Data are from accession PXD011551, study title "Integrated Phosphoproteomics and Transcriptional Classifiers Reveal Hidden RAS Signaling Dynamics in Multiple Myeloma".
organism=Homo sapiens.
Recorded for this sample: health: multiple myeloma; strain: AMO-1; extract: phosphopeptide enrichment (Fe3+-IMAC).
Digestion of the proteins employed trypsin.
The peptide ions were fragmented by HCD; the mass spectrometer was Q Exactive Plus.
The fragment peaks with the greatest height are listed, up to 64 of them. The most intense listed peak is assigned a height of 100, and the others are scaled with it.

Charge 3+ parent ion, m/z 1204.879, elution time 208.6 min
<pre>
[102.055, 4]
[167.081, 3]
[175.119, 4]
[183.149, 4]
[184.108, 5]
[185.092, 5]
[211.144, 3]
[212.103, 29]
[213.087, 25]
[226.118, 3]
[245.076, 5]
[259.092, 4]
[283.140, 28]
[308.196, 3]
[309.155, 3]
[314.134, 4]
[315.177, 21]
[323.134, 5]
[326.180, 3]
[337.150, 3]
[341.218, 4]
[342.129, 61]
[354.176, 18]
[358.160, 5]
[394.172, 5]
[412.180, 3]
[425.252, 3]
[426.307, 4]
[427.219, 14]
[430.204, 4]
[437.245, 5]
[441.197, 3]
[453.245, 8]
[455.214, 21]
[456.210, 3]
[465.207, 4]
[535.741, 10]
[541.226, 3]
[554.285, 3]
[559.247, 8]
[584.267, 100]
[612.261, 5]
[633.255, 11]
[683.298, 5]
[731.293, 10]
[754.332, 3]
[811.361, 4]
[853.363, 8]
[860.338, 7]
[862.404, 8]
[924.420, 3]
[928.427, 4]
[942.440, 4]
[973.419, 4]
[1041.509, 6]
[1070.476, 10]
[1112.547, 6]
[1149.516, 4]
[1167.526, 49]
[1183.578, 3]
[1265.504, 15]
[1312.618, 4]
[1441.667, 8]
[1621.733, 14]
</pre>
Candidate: LGLGIDEDEVAAEEPNAAVPDEIPPLEGDEDAS[+79.9663]R (almost certain, 99%)
Modified residues: phosphorylation on S33
Molecular formula: C149H235N38O64P
Monoisotopic mass: 3611.6040 Da
Intensity explained: 83%
Source protein: Heat shock protein HSP 90-beta (HSP90AB1, P08238)
Protein's organism: Homo sapiens
Observed mass: 3611.615 Da
Fragment assignments: y(11)-H3PO4++ = 584.267; int(PDE) = 342.129; y(11)-H3PO4+ = 1167.526; int(PN) = 212.103; int(PNA) = 283.140; int(PD) = 213.087; int(PDEI) = 455.214; y(3)-H3PO4+ = 315.177; int(PNAA) = 354.176; y(11)+ = 1265.504; y(15)-H3PO4+ = 1621.733; y(11)++ = 633.255; y(7)-H3PO4+ = 731.293; y(10)-H3PO4+ = 1070.476; y(10)-H3PO4++ = 535.741; b(14)+ = 1441.667; y(5)-H3PO4+ = 559.247; int(PNAAV) = 453.245; y(8)-H3PO4+ = 860.338; b(11)+ = 1112.547; b(10)+ = 1041.509; int(DE) = 245.076; int(IDE) = 358.160; int(PN-CO) = 184.108; int(PD-CO) = 185.092; b(4)+ = 341.218; y(4)-H3PO4+ = 430.204; y(1)+ = 175.119; b(9)+ = 942.440; int(IP-CO) = 183.149; y(9)-H3PO4+ = 973.419; immonium E = 102.055; b(13)+ = 1312.618; int(EE) = 259.092; b(12)+ = 1183.578; int(IP) = 211.144; int(VPDE) = 441.197; int(IPP) = 308.196; int(EPNA) = 412.180